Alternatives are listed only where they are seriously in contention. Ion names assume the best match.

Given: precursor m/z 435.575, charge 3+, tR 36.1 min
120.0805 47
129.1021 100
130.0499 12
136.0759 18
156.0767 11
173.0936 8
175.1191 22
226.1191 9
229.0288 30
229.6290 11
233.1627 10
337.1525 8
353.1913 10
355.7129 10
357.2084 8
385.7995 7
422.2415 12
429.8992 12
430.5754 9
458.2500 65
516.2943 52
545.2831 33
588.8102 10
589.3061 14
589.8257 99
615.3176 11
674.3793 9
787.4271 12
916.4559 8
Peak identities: 458.2500: y3 | 120.0805: imm F | 545.2831: y4 | 175.1191: y1 | 429.8992: p-NH3³⁺ | 787.4271: y6 | 229.6290: y3²⁺ | 615.3176: b5-NH3 | 588.8102: y9²⁺ | 916.4559: y7
Leading candidate: KFLENKSPWR (prob. 0.99)
Modifications: none
Molecular formula: C61H93N17O15
Theoretical neutral mass: 1303.7037 Da
Intensity explained: 35%
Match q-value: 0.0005
Organism: Homo sapiens
Stretches of unproven order: F2-L3, N5-K6, P8-W9

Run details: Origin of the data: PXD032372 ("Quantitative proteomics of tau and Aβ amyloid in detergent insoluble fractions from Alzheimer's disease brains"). organism=Homo sapiens. Sample conditions: material: frontal cortex; clinical group: Alzheimer's disease. The protein sample was treated with Lys-N for digestion. Mass spectrometer: Orbitrap Eclipse. Fragmentation method: HCD.